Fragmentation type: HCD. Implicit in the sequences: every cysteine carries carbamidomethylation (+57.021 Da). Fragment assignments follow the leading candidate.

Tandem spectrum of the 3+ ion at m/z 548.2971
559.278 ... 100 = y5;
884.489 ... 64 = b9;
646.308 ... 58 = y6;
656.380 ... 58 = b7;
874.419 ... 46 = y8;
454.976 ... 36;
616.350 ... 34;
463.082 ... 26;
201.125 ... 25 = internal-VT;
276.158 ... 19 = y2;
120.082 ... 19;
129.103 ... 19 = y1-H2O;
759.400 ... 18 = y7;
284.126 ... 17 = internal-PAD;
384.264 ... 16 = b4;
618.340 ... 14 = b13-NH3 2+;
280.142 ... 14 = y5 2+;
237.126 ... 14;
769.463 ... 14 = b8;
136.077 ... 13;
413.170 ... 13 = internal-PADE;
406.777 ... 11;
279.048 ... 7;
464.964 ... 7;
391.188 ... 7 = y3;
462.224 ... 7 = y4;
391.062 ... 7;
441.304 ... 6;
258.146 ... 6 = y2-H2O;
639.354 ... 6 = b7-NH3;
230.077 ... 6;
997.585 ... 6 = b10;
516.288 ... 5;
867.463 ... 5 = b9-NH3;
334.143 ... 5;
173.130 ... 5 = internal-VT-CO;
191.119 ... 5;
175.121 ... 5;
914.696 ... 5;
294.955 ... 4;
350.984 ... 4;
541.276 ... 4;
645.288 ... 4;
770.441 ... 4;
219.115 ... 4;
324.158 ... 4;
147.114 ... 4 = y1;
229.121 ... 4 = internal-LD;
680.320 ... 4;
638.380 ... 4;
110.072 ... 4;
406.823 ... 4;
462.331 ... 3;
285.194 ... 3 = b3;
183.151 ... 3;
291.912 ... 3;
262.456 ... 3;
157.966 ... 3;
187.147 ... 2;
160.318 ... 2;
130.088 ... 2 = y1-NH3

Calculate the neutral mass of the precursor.
It comes to 1641.869 Da, via (m/z − 1.00728) × 3.

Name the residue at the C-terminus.
The residue is lysine (K).

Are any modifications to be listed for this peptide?
No, there is none to report.

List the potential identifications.
KGVVTNGLDLSPADEK 99%

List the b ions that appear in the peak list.
b3, b4, b7, b8, b9 and b10.

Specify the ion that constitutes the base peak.
m/z 559.278: y5, the last 5 residues (PADEK), charge 1+.